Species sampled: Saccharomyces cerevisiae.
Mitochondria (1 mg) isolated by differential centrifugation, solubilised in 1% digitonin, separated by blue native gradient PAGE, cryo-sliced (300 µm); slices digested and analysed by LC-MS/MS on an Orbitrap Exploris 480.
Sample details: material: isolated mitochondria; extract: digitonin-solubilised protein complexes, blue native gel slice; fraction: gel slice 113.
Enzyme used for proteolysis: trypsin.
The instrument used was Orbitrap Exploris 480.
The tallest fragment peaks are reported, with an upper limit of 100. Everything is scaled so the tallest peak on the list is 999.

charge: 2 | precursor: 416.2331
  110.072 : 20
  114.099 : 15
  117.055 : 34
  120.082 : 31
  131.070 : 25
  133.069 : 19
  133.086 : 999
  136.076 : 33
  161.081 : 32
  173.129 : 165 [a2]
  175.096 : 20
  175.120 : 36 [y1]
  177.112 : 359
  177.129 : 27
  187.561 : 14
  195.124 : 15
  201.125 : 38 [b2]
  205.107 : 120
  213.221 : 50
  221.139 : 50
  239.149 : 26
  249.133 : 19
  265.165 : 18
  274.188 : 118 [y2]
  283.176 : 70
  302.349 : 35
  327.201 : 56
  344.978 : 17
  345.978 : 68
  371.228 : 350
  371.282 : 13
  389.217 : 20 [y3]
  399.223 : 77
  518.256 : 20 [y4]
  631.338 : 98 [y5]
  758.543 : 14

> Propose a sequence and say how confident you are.
SLLEDVR (0.98)

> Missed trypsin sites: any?
Zero missed sites.

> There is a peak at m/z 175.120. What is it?
The ion observed at m/z 175.120 is y1. It represents the last residue (R), charge 1+.

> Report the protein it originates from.
Dehydrodolichyl diphosphate synthase complex subunit RER2 (RER2, P35196), residues 136 to 142.

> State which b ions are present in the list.
b2.